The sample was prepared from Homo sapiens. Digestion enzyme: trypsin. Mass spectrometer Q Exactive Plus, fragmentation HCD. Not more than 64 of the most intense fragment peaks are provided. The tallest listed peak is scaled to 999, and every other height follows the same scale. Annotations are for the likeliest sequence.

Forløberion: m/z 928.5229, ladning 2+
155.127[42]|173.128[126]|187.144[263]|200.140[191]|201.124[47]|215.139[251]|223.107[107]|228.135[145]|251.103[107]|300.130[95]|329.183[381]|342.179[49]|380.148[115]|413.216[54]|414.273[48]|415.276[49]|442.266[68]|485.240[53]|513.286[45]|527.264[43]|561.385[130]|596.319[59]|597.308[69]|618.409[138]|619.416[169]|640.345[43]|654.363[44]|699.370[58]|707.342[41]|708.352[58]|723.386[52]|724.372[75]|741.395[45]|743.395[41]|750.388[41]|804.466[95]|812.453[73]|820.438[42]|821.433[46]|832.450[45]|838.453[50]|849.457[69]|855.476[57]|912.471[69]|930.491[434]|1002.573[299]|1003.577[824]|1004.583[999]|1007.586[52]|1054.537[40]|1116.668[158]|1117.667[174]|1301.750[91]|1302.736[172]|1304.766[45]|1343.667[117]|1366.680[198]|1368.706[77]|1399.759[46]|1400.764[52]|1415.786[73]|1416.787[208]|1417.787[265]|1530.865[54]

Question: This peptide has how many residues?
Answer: 18 residues in total.

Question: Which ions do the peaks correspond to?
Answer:
155.13: y1
561.39: y5
618.41: y6
804.47: y8
1002.57: y10
215.14: b2
329.18: b3
442.27: b4
741.40: b7
812.45: y16-H2O^2
723.39: b7-H2O
187.14: a2
414.27: a4
300.13: int NGQ
342.18: int NIN
413.22: int INGQ

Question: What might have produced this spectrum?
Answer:
1. TLNINGQIPTGEGPPLVK(+8) [very high]

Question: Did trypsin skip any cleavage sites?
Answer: Missed cleavages: none.